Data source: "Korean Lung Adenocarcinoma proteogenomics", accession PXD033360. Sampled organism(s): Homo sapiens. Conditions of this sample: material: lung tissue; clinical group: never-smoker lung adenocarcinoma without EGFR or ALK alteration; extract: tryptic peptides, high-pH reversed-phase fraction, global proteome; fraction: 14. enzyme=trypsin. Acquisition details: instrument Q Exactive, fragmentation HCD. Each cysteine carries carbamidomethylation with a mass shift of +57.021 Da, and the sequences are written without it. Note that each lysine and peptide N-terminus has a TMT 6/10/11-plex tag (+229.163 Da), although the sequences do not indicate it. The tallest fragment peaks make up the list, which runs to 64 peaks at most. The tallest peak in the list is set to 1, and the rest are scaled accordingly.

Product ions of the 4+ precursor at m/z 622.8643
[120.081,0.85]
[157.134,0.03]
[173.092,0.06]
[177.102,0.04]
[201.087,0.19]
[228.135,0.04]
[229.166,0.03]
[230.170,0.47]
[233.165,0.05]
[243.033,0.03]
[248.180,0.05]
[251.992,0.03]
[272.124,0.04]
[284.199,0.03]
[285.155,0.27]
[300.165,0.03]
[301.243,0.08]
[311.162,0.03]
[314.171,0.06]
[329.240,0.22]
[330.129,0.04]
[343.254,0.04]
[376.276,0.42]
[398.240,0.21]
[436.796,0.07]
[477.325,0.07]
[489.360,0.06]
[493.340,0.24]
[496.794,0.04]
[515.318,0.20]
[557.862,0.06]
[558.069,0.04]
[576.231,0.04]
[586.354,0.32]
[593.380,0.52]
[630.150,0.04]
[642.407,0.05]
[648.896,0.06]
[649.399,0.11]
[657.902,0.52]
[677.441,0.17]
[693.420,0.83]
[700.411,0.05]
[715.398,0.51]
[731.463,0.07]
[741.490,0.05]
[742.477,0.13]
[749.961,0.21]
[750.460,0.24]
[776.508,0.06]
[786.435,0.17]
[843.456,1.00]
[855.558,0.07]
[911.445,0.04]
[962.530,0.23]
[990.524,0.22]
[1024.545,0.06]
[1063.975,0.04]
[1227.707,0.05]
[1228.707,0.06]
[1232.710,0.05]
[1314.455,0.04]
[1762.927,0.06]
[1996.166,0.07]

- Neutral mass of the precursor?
  2487.428 Da [(m/z − 1.00728) × 4].

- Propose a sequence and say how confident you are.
  VWAEAGFLAEAELLNLRK 99%

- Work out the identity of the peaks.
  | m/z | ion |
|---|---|
| 120.08 | immonium F |
| 173.09 | AE-CO internal |
| 201.09 | AE internal |
| 228.14 | LN internal |
| 230.17 | intact tag |
| 272.12 | AEA internal |
| 301.24 | a1 |
| 314.17 | LAE internal |
| 329.24 | b1 |
| 330.13 | EAE internal |
| 376.28 | y1 |
| 436.80 | y5++ |
| 493.34 | y6++ |
| 515.32 | b2 |
| 557.86 | y7++ |
| 586.35 | b3 |
| 593.38 | y8++ |
| 648.90 | y9-H2O++ |
| 657.90 | y9++ |
| 693.42 | y10++ |
| 715.40 | b4 |
| 741.49 | y4-H2O |
| 742.48 | y4-NH3 |
| 749.96 | y11++ |
| 750.46 | y11++ 13C |
| 786.44 | b5 |
| 843.46 | b6 |
| 855.56 | y5-NH3 |
| 962.53 | a7 |
| 990.52 | b7 |

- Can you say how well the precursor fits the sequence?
  Taking 622.8637 as the calculated m/z, the error equals +1.0 ppm.